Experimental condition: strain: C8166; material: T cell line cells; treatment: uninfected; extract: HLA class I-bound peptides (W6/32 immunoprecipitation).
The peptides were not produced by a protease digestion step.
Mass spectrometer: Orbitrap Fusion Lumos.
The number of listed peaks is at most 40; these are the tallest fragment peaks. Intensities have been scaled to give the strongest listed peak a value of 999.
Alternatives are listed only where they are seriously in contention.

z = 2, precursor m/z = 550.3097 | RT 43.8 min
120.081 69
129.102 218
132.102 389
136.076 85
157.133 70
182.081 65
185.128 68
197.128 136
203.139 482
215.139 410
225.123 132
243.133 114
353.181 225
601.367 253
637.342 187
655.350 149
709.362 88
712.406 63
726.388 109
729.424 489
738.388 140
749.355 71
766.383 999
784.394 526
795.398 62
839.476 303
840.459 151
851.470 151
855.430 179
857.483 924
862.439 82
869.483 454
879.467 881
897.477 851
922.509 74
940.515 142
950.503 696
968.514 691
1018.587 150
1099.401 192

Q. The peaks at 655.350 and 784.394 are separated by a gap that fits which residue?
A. gap=129.044; residue=glutamate (E); residue mass=129.043

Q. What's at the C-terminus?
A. That is leucine or isoleucine (L/I).

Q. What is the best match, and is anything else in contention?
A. ELQQRELAL (prob. 99%)

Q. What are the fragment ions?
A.
y1 132.10
y2-H2O 185.13
y2 203.14
a2 215.14
b2-H2O 225.12
b2 243.13
b3-H2O 353.18
y5 601.37
b5-H2O 637.34
b5 655.35
y6 729.42
b6-H2O 766.38
b6 784.39
y7-H2O 839.48
y7-NH3 840.46
y7 857.48
a7 869.48
b7-H2O 879.47
b7 897.48
a8 940.52
b8-H2O 950.50
b8 968.51

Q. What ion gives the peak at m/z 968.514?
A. m/z 968.514 is b8: the first 8 residues (ELQQRELA), charge 1+.

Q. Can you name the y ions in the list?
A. y1, y2, y5, y6 and y7.

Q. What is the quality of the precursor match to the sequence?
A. Taking 550.3089 as the calculated m/z, the error equals +1.4 ppm.